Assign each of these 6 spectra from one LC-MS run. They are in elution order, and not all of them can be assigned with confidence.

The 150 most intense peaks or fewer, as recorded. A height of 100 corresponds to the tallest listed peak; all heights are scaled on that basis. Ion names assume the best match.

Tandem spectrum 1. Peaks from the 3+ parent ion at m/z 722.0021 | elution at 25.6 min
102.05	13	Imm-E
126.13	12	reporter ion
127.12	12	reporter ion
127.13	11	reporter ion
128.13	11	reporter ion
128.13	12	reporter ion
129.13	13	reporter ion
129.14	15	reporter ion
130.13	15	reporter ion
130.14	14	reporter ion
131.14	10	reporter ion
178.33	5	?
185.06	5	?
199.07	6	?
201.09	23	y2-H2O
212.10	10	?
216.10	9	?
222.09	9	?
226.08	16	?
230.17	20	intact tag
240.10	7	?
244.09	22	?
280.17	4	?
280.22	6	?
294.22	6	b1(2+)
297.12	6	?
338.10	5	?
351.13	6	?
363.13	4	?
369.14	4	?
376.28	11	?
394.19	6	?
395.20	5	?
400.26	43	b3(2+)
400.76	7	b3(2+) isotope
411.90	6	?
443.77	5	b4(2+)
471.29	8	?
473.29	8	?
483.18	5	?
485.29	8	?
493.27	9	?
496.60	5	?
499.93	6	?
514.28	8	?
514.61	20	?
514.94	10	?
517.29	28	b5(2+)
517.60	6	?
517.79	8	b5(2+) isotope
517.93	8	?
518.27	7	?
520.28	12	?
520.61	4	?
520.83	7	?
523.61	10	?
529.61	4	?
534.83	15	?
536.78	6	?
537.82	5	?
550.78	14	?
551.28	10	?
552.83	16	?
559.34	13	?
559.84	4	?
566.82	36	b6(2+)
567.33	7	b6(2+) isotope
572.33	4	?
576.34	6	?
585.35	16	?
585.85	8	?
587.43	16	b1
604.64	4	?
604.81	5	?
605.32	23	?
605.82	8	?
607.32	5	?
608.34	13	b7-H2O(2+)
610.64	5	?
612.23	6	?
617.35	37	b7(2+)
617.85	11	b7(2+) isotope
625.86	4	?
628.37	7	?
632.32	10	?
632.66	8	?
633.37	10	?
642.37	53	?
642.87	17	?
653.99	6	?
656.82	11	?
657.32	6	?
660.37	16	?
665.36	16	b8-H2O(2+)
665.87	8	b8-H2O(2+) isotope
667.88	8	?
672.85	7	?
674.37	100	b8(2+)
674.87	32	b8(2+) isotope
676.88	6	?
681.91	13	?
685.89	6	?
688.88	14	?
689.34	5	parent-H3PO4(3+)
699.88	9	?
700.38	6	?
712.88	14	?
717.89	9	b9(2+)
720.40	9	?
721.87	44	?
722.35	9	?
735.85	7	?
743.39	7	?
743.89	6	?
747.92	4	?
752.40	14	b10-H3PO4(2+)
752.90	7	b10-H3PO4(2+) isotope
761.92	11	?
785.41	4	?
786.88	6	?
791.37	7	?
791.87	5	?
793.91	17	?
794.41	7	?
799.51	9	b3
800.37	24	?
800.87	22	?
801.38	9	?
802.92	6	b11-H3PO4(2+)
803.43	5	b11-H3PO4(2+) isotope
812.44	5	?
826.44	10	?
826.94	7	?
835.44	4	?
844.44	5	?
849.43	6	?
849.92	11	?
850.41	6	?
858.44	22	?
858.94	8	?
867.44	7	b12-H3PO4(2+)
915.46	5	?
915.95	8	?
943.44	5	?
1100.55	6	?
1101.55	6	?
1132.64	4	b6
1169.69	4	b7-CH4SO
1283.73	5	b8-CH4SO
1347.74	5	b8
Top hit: [TMT6plex]-K[TMT6plex]PDSM[Oxidation]VTNSS[Phospho]TENEA [85%] / [TMT6plex]-K[TMT6plex]PDSM[Oxidation]VTNS[Phospho]STENEA [5%]
Too few site-determining ions to place the modification firmly.
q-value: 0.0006

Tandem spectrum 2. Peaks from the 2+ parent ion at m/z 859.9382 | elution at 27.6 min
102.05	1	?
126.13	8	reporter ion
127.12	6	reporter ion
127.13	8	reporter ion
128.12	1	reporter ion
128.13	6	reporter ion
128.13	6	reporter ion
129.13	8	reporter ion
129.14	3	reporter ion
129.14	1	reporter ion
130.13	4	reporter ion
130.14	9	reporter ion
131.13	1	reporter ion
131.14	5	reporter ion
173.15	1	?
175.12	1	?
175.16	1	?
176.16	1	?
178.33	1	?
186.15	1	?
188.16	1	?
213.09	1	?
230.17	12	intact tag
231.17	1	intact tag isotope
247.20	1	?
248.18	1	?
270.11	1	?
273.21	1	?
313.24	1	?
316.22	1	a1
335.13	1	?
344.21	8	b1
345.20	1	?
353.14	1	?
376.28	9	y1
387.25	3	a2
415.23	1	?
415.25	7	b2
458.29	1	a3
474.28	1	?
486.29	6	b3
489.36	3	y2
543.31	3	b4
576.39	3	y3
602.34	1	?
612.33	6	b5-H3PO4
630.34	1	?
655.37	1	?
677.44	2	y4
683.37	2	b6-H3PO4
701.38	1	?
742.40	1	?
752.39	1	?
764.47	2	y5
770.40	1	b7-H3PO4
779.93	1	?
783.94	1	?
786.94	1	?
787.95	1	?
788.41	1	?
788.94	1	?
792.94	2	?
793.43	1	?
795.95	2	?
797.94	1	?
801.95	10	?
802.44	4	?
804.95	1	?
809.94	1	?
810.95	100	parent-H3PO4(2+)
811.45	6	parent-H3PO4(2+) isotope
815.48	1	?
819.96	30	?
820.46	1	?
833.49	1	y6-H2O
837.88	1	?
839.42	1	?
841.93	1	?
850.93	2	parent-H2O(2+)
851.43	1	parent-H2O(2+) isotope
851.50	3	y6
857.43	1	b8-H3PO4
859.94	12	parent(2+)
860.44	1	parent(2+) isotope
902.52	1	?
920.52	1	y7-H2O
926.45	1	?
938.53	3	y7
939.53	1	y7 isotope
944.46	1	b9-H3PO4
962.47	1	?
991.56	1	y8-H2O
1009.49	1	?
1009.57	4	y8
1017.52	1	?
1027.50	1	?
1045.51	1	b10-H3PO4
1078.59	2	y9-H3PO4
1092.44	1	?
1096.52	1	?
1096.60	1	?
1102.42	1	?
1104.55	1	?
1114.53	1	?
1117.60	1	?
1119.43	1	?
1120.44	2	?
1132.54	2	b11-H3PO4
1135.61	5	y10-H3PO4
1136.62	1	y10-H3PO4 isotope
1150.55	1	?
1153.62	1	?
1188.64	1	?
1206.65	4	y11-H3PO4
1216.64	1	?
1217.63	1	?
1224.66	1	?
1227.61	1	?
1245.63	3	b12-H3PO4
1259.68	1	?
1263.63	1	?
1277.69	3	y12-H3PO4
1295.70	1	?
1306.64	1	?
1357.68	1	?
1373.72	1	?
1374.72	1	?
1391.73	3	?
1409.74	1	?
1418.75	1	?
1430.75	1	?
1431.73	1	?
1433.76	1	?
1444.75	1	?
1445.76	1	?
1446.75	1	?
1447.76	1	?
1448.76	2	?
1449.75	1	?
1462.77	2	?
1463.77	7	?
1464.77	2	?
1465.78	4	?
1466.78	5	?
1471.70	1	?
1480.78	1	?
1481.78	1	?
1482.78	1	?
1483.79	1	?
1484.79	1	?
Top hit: [TMT6plex]-NAAGS[Phospho]ASSSTSLK[TMT6plex] [98%]
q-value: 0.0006

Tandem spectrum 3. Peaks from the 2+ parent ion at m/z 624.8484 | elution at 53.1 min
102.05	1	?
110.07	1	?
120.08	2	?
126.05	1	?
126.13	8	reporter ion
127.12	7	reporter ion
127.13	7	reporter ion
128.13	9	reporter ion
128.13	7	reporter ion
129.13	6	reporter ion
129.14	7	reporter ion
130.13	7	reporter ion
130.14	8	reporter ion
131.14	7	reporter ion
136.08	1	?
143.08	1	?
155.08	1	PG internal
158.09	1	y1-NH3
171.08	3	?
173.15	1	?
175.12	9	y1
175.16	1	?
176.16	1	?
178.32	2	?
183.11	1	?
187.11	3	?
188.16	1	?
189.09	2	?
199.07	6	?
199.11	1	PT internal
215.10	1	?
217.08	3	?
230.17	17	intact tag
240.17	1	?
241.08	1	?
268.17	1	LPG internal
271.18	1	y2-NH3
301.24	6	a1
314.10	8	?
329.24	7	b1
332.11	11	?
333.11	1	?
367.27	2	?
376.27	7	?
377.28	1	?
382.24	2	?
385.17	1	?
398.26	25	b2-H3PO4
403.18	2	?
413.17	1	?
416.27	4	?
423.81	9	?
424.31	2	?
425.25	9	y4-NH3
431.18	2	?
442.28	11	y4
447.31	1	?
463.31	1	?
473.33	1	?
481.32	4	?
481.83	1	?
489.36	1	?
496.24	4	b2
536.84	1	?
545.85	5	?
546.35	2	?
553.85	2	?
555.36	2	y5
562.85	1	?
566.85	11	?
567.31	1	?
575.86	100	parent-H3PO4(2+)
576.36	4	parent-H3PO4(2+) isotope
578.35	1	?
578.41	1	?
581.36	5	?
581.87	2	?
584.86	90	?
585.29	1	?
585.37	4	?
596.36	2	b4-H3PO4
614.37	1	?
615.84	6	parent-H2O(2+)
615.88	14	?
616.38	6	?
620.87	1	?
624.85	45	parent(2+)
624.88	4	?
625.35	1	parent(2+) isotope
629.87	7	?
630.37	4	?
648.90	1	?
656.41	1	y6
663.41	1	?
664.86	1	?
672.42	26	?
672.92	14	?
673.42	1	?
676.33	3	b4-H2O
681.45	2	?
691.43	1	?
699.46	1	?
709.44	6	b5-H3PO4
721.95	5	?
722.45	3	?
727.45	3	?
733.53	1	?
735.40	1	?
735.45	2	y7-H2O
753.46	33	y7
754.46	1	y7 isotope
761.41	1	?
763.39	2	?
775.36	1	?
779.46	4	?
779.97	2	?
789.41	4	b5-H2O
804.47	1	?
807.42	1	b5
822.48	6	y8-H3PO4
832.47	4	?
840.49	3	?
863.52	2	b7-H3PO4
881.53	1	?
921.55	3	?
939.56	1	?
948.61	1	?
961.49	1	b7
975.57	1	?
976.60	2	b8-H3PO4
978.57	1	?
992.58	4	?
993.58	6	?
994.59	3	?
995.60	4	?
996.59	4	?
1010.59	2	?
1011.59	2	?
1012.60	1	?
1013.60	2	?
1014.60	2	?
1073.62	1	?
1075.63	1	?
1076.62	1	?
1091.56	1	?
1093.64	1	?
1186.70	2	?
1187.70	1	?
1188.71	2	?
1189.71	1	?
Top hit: [TMT6plex]-VS[Phospho]PTLPGLR [99%]
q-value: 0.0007

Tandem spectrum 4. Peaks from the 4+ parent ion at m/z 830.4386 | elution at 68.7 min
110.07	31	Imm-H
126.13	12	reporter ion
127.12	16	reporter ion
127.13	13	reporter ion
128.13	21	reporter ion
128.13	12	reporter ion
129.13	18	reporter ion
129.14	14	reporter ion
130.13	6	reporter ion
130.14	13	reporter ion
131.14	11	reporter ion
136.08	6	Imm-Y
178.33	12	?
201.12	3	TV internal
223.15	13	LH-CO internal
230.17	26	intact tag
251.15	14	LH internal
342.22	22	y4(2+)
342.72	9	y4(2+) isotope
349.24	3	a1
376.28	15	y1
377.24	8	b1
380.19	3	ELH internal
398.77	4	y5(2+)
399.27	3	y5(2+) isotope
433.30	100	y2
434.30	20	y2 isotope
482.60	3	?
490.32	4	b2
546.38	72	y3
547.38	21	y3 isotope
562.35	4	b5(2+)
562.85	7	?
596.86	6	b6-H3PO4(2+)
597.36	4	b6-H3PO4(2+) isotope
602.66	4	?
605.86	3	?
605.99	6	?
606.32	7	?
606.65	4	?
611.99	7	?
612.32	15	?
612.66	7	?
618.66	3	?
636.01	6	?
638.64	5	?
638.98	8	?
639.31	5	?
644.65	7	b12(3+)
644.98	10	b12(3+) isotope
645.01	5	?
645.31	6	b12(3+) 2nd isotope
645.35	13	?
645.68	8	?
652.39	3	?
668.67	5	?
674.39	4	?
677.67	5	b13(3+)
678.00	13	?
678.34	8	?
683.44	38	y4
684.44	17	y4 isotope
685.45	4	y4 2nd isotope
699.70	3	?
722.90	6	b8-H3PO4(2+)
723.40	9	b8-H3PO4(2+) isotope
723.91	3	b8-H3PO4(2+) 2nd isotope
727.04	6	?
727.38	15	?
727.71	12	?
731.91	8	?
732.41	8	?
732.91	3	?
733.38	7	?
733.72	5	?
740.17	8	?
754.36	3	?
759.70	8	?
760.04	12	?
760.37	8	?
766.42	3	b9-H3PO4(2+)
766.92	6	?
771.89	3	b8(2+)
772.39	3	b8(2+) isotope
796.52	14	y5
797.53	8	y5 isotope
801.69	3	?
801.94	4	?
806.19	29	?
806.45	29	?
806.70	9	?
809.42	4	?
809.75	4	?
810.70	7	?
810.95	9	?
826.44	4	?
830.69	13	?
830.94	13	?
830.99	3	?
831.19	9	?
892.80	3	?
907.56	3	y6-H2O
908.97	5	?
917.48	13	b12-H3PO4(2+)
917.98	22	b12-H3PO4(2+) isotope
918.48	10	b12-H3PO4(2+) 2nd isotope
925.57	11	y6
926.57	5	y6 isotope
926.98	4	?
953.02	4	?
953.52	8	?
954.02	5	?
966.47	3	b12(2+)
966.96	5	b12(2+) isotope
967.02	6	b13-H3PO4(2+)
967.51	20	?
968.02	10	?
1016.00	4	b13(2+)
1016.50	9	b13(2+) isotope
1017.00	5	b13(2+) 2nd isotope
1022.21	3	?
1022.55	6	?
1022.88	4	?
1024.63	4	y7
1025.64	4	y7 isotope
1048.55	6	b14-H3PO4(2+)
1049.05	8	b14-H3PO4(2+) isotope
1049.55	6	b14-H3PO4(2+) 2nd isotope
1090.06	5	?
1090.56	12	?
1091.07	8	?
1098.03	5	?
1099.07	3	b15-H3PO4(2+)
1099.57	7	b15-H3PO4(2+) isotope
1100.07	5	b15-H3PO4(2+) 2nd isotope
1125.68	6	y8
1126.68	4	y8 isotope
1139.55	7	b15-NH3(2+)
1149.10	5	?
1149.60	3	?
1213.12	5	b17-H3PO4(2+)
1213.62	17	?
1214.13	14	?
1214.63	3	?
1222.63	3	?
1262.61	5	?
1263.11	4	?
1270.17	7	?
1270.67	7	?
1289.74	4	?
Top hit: [TMT6plex]-FIFK[TMT6plex]ES[Phospho]HDSTSNVYTVELHIGK[TMT6plex] [60%] / [TMT6plex]-FIFK[TMT6plex]ESHDS[Phospho]TSNVYTVELHIGK[TMT6plex] [30%] / [TMT6plex]-FIFK[TMT6plex]ESHDSTS[Phospho]NVYTVELHIGK[TMT6plex] [5%]
Too few site-determining ions to place the modification firmly.

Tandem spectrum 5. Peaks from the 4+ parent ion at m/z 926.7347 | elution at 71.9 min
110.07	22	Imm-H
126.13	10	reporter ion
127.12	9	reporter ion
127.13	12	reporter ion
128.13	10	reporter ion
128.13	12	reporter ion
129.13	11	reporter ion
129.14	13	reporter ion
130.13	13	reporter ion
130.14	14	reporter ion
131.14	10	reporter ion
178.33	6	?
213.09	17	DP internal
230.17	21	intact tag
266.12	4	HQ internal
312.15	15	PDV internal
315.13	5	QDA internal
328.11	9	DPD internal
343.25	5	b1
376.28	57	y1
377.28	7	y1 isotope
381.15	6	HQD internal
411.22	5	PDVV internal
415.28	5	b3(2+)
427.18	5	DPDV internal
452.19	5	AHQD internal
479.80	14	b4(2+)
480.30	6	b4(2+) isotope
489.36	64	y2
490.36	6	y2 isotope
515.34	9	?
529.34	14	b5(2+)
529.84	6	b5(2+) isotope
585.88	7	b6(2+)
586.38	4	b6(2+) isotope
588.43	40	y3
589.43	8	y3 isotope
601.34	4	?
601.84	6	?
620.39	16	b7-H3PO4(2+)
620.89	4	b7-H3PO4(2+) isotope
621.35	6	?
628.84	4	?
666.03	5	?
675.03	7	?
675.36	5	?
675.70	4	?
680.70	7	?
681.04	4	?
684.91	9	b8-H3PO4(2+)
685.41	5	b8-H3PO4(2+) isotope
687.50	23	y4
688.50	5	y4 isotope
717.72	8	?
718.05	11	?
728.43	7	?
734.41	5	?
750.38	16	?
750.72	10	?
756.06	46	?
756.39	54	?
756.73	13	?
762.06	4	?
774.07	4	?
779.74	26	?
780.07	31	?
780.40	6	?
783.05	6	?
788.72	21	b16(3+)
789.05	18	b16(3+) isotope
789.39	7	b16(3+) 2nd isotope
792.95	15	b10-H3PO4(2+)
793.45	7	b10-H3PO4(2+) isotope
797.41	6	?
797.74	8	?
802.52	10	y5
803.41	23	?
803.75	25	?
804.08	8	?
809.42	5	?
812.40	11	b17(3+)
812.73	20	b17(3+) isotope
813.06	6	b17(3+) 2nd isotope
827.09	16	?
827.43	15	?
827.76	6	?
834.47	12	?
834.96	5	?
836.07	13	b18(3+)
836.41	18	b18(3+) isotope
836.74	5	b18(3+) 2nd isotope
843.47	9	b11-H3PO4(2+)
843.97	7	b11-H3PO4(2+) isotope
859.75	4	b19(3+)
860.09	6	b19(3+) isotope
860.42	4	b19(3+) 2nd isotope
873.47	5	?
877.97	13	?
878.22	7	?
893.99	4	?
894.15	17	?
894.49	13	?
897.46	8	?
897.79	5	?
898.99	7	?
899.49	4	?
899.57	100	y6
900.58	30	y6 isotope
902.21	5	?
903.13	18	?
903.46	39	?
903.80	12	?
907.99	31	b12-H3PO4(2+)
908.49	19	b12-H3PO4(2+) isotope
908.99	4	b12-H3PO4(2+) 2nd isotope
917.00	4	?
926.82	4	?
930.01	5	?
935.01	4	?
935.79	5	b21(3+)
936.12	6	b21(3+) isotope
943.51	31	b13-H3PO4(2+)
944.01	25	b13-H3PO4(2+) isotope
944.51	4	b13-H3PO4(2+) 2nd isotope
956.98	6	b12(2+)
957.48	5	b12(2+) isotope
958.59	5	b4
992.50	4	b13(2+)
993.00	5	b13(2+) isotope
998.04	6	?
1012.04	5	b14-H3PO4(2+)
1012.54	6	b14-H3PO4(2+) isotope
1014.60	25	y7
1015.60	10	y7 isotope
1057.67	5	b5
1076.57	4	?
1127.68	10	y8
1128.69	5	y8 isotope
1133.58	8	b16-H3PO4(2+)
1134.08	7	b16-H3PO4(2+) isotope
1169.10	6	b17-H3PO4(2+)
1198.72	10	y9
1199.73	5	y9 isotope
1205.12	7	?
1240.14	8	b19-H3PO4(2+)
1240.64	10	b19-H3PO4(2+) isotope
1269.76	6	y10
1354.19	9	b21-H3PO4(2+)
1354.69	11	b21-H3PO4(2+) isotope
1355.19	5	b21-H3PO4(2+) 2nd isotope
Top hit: [TMT6plex]-IK[TMT6plex]EEVLS[Phospho]ESETEAHQDAAALDPDVVIK[TMT6plex] [98%]
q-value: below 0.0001

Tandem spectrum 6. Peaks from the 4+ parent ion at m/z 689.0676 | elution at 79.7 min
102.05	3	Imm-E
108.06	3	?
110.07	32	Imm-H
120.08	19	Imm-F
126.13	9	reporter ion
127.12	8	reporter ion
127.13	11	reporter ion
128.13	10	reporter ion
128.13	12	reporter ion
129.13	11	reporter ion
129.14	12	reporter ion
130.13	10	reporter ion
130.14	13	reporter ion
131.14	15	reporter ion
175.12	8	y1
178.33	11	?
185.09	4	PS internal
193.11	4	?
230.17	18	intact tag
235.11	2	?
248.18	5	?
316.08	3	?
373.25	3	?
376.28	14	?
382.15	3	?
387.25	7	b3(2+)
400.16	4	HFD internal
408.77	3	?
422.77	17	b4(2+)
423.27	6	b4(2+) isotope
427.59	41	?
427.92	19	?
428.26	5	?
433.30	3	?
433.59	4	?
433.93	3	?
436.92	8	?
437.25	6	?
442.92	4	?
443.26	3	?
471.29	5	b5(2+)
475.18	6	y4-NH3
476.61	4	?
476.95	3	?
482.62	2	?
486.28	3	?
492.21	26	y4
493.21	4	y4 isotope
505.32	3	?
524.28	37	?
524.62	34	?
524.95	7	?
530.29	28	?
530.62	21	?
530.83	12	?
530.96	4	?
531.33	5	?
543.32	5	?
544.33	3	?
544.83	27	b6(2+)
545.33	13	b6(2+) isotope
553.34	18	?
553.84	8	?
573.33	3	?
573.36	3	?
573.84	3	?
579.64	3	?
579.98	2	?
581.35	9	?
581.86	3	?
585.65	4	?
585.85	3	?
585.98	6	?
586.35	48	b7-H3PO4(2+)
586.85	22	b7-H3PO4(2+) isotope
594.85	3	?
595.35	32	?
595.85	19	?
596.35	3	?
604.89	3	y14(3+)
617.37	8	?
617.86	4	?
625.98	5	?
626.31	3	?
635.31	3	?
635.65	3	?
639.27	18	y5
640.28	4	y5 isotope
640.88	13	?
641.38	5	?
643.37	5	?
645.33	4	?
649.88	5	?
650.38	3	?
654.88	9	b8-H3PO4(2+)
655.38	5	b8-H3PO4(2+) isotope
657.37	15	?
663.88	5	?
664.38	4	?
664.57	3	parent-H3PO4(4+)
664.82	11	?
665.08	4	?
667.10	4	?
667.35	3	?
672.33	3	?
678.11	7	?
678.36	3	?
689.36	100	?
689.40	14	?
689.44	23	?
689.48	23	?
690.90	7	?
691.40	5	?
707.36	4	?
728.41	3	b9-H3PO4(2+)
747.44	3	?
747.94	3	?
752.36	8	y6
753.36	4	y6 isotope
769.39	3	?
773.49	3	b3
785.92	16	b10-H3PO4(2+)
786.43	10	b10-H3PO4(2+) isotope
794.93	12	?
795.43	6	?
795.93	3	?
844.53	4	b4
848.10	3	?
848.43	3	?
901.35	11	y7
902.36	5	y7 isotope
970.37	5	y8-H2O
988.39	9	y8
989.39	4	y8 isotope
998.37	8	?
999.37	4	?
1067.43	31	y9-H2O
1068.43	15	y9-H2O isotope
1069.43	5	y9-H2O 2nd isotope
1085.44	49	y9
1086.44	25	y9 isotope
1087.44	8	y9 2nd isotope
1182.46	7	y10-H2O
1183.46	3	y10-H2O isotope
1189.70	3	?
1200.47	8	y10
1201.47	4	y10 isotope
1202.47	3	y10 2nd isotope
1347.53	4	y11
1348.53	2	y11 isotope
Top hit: [TMT6plex]-GK[TMT6plex]EAPFT[Phospho]HFDPSC[Methylthio]LFPAC[Methylthio]R [99%]

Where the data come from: Species sampled: Mus musculus. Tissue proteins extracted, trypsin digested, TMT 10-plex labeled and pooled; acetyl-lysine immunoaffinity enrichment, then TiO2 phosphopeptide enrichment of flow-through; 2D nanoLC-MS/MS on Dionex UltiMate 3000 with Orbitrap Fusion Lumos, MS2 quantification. Experimental condition: strain: C57BL/6J; material: quadriceps muscle; extract: TiO2 phosphopeptide enrichment (acetyl-lysine flow-through); sex: female; mixed groups: young, aged, aged + Corylin, pooled reference. enzyme=trypsin. Instrument for these spectra: Orbitrap Fusion Lumos.